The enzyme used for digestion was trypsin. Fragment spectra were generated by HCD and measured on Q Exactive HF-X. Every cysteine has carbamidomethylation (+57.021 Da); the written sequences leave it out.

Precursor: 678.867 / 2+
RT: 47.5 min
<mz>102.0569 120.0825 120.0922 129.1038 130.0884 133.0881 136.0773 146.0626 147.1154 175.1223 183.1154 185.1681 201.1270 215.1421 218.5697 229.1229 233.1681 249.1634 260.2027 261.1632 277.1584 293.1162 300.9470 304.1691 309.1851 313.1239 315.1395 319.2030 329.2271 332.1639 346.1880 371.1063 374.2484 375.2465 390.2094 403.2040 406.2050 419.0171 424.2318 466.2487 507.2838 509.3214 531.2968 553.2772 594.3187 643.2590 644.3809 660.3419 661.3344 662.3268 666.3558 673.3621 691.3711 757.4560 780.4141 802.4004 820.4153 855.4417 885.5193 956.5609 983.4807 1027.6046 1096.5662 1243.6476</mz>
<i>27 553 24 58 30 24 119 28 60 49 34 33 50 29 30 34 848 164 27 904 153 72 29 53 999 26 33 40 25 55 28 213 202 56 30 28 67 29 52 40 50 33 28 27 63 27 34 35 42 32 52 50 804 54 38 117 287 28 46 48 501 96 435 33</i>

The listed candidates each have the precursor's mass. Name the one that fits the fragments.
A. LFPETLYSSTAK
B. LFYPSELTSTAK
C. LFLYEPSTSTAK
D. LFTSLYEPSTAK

C (LFLYEPSTSTAK). Counting the matched b and y ions gives 4 for A, 5 for B, 12 for C and 4 for D.

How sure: very high
Ions assigned:
| m/z | ion |
|---|---|
| 102.0569 | imm(E) |
| 120.0825 | imm(F) |
| 129.1038 | y1-H2O |
| 130.0884 | y1-NH3 |
| 136.0773 | imm(Y) |
| 147.1154 | y1 |
| 201.1270 | y2-NH3 |
| 233.1681 | a2 |
| 249.1634 | LY-CO internal |
| 261.1632 | b2 |
| 277.1584 | LY internal |
| 293.1162 | YE internal |
| 319.2030 | y3 |
| 346.1880 | y7++ |
| 374.2484 | b3 |
| 406.2050 | LYE internal |
| 424.2318 | FLY internal |
| 507.2838 | y5 |
| 594.3187 | y6 |
| 666.3558 | b5 |
| 673.3621 | y7-H2O |
| 691.3711 | y7 |
| 802.4004 | y8-H2O |
| 820.4153 | y8 |
| 983.4807 | y9 |
| 1096.5662 | y10 |
| 1243.6476 | y11 |